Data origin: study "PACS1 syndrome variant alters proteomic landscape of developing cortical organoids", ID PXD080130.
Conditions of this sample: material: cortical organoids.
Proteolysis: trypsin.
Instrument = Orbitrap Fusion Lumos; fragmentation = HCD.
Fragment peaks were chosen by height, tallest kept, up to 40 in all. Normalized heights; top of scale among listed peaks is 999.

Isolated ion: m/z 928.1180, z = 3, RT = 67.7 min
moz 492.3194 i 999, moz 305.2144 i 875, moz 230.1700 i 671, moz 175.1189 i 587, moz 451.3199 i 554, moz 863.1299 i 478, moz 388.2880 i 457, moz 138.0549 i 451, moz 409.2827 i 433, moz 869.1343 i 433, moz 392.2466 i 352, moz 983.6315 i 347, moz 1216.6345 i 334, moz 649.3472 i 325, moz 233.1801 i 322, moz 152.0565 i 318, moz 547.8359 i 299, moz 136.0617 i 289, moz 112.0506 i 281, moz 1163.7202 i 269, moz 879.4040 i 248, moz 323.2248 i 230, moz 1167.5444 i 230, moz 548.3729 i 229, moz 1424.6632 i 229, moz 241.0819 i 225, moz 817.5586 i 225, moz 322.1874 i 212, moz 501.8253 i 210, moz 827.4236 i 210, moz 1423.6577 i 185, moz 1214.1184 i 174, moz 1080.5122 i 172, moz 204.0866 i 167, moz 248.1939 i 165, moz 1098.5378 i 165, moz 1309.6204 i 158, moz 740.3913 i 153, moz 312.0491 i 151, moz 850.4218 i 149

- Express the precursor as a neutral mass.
  The calculation (m/z − 1.00728) × 3 returns 2781.332 Da.

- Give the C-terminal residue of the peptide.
  Lysine, written K.

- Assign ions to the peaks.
  intact tag (305.2144) | b1 (392.2466) | y4(2+) (409.2827) | y1 (451.3199) | b3 (649.3472) | y4 (817.5586) | b6 (850.4218) | y6-98 (983.6315) | b8 (1080.5122) | b9 (1167.5444) | b11 (1309.6204) | b12 (1423.6577) | b12 isotope (1424.6632)

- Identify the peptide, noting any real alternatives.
  [TMTpro]-SQESGGTESAANPT[Phospho]PS[Phospho]PIRK[TMTpro]
Reliability: 0.99